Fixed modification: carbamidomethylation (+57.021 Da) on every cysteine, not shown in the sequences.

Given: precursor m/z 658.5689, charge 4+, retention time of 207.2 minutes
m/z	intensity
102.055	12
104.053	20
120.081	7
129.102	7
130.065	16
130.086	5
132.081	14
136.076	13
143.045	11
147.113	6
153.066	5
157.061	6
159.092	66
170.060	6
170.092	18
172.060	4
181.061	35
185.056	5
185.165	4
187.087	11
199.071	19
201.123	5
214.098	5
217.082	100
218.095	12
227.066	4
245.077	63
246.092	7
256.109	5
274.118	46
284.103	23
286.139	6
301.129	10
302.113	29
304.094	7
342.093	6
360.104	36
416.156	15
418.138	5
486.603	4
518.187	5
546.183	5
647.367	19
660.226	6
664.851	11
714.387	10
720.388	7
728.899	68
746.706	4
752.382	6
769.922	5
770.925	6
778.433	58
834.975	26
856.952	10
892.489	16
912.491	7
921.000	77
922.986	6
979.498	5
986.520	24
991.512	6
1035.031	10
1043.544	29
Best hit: DEDWNMGDIVYTLTNRRYLEK [high]
PTMs: none | Calculated mass: 2630.2435 Da | Intensity explained: 76% | Organism: Homo sapiens | Observed mass: 2630.246 Da
Peak labels:
m/z 217.082: a2+
m/z 921.000: y15++
m/z 728.899: y11++
m/z 159.092: imm W
m/z 245.077: b2+
m/z 778.433: y12++
m/z 274.118: int. DW-CO
m/z 360.104: b3+
m/z 1043.544: y17++
m/z 302.113: int. DW
m/z 834.975: y13++
m/z 986.520: y16++
m/z 104.053: imm M
m/z 647.367: y10++
m/z 892.489: y14++
m/z 416.156: int. DWN
m/z 136.076: imm Y
m/z 102.055: imm E
m/z 218.095: int. NM-CO
m/z 1035.031: y17-NH3++
m/z 301.129: int. WN
m/z 246.092: int. NM
m/z 304.094: int. MGD
m/z 129.102: y1-H2O+
m/z 720.388: y11-NH3++
m/z 912.491: y15-NH3++
m/z 147.113: y1+
m/z 660.226: b5+
m/z 342.093: b3-H2O+
m/z 286.139: int. GDI
m/z 769.922: y12-NH3++
m/z 518.187: a4+
m/z 546.183: b4+
m/z 418.138: int. NMGD
m/z 130.086: y1-NH3+
m/z 227.066: b2-H2O+

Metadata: Derived from Homo sapiens. Protease for the digest: trypsin. Peptides were fragmented with HCD.